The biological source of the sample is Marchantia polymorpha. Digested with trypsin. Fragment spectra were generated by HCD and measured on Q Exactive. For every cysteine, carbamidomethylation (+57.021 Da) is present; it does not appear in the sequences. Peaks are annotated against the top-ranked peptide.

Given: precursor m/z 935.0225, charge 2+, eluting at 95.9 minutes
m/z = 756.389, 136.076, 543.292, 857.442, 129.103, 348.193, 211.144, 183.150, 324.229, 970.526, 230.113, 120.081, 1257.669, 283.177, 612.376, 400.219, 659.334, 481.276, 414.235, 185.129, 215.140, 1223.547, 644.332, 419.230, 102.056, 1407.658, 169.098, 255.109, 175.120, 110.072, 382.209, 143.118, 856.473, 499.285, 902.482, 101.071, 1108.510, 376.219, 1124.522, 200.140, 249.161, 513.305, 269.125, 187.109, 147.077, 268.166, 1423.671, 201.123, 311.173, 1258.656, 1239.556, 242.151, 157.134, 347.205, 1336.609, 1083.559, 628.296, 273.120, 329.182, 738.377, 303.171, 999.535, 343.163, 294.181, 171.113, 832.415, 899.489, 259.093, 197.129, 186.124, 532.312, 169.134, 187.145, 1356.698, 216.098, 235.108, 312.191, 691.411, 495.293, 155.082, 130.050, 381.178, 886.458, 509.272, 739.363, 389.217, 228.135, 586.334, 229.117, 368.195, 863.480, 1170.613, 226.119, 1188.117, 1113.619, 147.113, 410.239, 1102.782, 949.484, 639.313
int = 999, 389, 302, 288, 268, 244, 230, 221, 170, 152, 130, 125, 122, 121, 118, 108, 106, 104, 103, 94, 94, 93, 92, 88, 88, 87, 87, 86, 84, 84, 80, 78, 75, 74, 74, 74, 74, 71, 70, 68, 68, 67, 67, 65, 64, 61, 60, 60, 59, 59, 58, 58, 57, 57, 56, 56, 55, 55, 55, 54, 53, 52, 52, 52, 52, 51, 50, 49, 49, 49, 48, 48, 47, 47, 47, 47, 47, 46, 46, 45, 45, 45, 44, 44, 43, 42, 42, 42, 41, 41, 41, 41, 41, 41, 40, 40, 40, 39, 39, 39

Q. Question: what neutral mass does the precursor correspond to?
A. 1868.030 Da, where the mass equals 2 times (m/z − 1.00728).

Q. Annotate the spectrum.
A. 101.07 [a2]; 102.06 [Imm-E]; 129.10 [y1-18]; 147.11 [y1]; 242.15 [b3]; 294.18 [int LTP-18]; 311.17 [b4-18]; 312.19 [int LTP]; 329.18 [b4]; 376.22 [y3]; 381.18 [int PPGE]; 382.21 [b5-18]; 400.22 [b5]; 495.29 [b6-18]; 513.31 [b6]; 612.38 [b7]; 659.33 [y6]; 738.38 [y7-18]; 739.36 [y7-17]; 756.39 [y7]; 857.44 [y8]; 970.53 [y9]; 1257.67 [y12]

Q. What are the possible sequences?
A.
- GAISALVSSLLTPPGETQK [confident, 99%]
Likely co-fragmented peptide: LAYVALDFEQELDTSR, 2+, precursor 935.47. Ions: 175.12 [y1]; 185.13 [b2]; 348.19 [b3]; 1124.52 [y9]; 1239.56 [y10]; 1423.67 [y12]